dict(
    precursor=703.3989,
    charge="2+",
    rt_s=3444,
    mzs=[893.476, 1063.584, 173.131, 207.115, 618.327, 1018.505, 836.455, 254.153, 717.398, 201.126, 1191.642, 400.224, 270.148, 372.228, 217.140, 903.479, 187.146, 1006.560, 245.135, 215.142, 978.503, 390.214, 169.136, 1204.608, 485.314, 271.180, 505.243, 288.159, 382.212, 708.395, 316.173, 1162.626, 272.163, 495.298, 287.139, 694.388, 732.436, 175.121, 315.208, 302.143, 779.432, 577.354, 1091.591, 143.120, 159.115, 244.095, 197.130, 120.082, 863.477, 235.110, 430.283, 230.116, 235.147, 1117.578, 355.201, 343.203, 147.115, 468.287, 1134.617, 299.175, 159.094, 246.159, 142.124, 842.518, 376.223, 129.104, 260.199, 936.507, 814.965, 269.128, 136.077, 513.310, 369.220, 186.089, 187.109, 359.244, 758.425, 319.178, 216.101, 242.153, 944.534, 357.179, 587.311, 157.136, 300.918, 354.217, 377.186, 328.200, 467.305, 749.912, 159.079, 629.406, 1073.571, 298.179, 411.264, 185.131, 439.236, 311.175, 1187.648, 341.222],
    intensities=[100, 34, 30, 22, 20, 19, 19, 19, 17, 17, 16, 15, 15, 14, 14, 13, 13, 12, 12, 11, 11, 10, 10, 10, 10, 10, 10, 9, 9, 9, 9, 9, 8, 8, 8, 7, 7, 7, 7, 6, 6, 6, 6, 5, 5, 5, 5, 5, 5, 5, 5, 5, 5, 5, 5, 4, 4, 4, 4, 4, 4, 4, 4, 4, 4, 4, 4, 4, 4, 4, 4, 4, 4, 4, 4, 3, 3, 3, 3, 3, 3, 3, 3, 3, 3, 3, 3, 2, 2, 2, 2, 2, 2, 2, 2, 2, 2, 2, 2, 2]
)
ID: LTGAGIGGAMFALAR, very likely
Molecular formula: C62H104N18O17S
Calculated mass: 1404.7548 Da
Share of listed intensity explained: 49%
Cleavages seen: 13 of 14
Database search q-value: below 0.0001
Residues the ladder does not order: L1-T2
Peak labels:
120.082  immonium F
157.136  int(AL-CO)
159.079  int(TG)
175.121  y1
185.131  int(AL)
186.089  int(GAG)
187.146  a2
197.130  b2-H2O
215.142  b2
230.116  int(TGA)
242.153  int(AGI)
246.159  y2
254.153  b3-H2O
272.163  b3
287.139  int(TGAG)
299.175  int(GAGI)
315.208  a4
343.203  b4
359.244  y3
372.228  a5
382.212  b5-H2O
390.214  y7^2+
400.224  b5
430.283  y4
485.314  a6
495.298  b6-H2O
513.310  b6
577.354  y5
694.388  p-H2O^2+
708.395  y6
779.432  y7
836.455  y8
893.476  y9
1006.560  y10
1063.584  y11
1134.617  y12
1191.642  y13
Probably co-isolated: SLSVDWVLDASGR, charge 2, m/z 702.87; its peaks: b2 201.126, b3 288.159, y3 319.178, y5 505.243, y6 618.327, y7 717.398, y8 903.479, y9 1018.505, y10 1117.578, y11 1204.608

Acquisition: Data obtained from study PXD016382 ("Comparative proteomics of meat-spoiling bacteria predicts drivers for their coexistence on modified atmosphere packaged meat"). Conditions of this sample: material: bacterial cells; medium: meat simulation medium; time: exponential growth phase. Peptides were produced with trypsin as the protease. Which instrument and fragmentation? Q Exactive HF-X and HCD.